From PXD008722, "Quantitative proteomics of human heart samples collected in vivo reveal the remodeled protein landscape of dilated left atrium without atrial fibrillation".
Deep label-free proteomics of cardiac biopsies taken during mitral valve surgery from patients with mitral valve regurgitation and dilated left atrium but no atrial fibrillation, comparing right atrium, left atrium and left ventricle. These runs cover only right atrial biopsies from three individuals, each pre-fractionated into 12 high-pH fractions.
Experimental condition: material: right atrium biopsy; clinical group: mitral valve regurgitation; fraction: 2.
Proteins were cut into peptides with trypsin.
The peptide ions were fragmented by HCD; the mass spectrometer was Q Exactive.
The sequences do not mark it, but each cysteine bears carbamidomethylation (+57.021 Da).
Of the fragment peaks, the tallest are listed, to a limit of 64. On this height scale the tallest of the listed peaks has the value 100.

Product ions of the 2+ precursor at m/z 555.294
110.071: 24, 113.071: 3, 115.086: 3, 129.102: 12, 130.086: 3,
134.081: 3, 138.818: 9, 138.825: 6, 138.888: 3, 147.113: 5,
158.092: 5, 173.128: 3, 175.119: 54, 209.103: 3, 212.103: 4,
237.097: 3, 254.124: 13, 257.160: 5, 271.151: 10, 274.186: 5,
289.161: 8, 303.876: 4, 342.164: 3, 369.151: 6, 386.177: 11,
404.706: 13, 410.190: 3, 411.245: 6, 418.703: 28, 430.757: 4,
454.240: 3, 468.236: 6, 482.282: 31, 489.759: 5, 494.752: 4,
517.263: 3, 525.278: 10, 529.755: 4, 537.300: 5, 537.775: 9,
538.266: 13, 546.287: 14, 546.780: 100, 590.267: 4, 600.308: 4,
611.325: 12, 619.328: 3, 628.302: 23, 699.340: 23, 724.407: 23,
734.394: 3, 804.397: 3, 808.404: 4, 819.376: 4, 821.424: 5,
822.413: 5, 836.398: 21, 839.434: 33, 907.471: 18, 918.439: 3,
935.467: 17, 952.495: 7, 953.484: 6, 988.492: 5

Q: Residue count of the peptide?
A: The peptide is 9 residues long.

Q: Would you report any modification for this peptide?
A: The answer is no.

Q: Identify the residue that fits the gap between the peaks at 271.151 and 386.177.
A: Gap: 115.026 | Match: aspartate (D) | Residue mass: 115.027

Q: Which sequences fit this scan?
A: NRDLEAHVR (confidence 99%)

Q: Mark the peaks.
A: 546.780 parent-NH3++, 175.119 y1, 839.434 y7, 482.282 y4, 418.703 b7++, 110.071 immonium H, 699.340 b6, 724.407 y6, 628.302 b5, 836.398 b7, 907.471 a8, 935.467 b8, 546.287 parent-H2O++, 254.124 b2-NH3, 611.325 y5, 386.177 b3, 271.151 b2, 369.151 b3-NH3, 411.245 y3, 468.236 b8++, 257.160 y2-NH3, 489.759 y8-NH3++, 274.186 y2, 821.424 y7-H2O, 822.413 y7-NH3, 158.092 y1-NH3, 808.404 a7, 819.376 b7-NH3, 600.308 a5, 209.103 internal-AH, 410.190 b7-NH3++, 918.439 b8-NH3